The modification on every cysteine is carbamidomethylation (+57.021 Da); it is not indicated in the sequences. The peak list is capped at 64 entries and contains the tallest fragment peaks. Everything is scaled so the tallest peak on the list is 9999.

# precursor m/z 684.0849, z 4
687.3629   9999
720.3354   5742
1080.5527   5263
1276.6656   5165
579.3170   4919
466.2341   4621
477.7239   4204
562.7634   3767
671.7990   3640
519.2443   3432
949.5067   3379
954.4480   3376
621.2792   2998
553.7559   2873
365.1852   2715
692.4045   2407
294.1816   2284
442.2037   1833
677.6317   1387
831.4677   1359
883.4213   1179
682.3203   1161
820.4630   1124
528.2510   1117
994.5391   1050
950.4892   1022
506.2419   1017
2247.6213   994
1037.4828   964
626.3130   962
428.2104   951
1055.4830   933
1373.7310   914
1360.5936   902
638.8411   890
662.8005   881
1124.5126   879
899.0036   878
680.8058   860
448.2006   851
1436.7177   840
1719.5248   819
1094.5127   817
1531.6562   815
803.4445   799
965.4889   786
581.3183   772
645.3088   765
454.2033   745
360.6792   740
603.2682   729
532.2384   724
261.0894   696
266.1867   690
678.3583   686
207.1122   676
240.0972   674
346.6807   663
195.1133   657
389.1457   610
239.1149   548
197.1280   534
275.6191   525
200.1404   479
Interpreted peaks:
y3 +SMK 365.1852
y4 +T 466.2341
y5 +I 579.3170
y6 +I 692.4045
y7 +Q 820.4630
y8 +E 949.5067
y9 +M 1080.5527
y11 +PV 1276.6656
y11++ 638.8411
y12 +P 1373.7310
y12++ 687.3629
b2 +TH 239.1149
b5++ +SHS 275.6191
b6 +A 621.2792
b7 +V 720.3354
b7++ 360.6792
b8 +Y 883.4213
b8++ 442.2037
b9 +A 954.4480
b9++ 477.7239
b10 +T 1055.4830
b10++ 528.2510
b13 +SMS 1360.5936
b13++ 680.8058
b13+++ 454.2033
y7-NH3 803.4445
y12-H2O++ 678.3583
b6-H2O 603.2682
b10-H2O 1037.4828
b10-H2O++ 519.2443
b11-H2O 1124.5126
b11-H2O++ 562.7634
b13-H2O++ 671.7990
PP internal 195.1133
PV internal 197.1280
ME internal 261.0894
PPV internal 294.1816
Proposed peptides: {"THSHSAVYATSMSPPVMEQIITSMK": "high"}
Molecular formula: C117H189N31O38S3; Precursor error: +4.9 ppm; Observed mass: 2732.310 Da

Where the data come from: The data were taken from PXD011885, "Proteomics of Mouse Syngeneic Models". Sample: Mus musculus. Sample conditions: strain: F9; tumor type: teratocarcinoma; extract: membrane-enriched fraction. The protease used was trypsin. Acquisition details: instrument Q Exactive, fragmentation HCD.